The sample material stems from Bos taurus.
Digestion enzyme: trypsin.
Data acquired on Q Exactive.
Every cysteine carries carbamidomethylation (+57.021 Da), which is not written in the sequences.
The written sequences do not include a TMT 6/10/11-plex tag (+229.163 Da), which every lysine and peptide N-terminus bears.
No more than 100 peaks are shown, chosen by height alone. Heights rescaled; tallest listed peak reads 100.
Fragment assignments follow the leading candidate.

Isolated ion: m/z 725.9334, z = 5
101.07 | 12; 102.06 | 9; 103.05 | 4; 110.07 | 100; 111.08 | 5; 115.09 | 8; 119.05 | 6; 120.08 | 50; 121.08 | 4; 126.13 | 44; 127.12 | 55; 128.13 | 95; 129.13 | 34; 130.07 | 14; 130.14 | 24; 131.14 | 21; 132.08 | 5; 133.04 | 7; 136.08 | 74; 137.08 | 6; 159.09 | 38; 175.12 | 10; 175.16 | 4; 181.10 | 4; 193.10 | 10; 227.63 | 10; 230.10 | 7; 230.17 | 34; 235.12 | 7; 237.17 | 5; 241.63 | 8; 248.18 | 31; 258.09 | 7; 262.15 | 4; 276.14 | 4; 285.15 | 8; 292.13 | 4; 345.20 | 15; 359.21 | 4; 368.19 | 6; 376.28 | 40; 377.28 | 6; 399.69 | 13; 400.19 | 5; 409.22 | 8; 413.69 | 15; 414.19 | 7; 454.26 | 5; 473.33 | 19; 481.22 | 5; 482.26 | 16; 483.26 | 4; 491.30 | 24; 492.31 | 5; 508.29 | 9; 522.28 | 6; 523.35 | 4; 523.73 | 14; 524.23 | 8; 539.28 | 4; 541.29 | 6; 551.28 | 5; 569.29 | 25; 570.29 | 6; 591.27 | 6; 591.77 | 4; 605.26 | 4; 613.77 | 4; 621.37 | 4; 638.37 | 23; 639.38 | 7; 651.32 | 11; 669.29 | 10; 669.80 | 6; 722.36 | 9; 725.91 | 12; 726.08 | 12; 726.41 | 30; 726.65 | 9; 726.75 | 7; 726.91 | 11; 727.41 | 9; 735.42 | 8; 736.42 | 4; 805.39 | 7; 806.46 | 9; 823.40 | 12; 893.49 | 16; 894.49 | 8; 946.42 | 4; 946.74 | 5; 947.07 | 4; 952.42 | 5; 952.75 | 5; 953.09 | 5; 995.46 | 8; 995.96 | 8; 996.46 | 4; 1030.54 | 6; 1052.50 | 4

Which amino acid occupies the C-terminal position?
Arginine [R].

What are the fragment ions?
175.12: y1 | 262.15: y2 | 409.22: y3 | 508.29: y4 | 621.37: y5 | 735.42: y6 | 806.46: y7 | 893.49: y8 | 1030.54: y9 | 995.46: y17++ | 345.20: b1 | 482.26: b2 | 241.63: b2++ | 569.29: b3 | 285.15: b3++ | 413.69: b5++ | 523.73: b7++ | 605.26: b8++ | 669.29: b9++ | 551.28: b3-H2O | 276.14: b3-H2O++ | 454.26: a2 | 541.29: a3 | 230.10: internal-PC-CO | 258.09: internal-PC | 292.13: internal-YQ | 101.07: Imm-Q | 102.06: Imm-E | 110.07: Imm-H | 120.08: Imm-F | 133.04: Imm-C(cam) | 136.08: Imm-Y | 159.09: Imm-W | 230.17: intact tag | 126.13: tag reporter | 127.12: tag reporter | 128.13: tag reporter | 129.13: tag reporter | 130.14: tag reporter | 131.14: tag reporter | 111.08: Imm-H iso1 | 121.08: Imm-F iso1 | 137.08: Imm-Y iso1 | 414.19: b5++ iso1 | 483.26: b2 iso1 | 524.23: b7++ iso1 | 570.29: b3 iso1 | 669.80: b9++ iso1 | 736.42: y6 iso1 | 894.49: y8 iso1 | 995.96: y17++ iso1 | 996.46: y17++ iso2

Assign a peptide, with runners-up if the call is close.
DHSPCYGYQWLSEEHQDAYHSANLVFSR (0.99)

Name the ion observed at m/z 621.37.
m/z 621.37, ion y5, the last 5 residues (LVFSR), charge 1+.

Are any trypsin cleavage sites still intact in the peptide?
No.

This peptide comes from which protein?
Alpha-2-macroglobulin (A2M, Q7SIH1), residues 427 to 454.

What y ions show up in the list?
y1, y2, y3, y4, y5, y6, y7, y8, y9 and y17.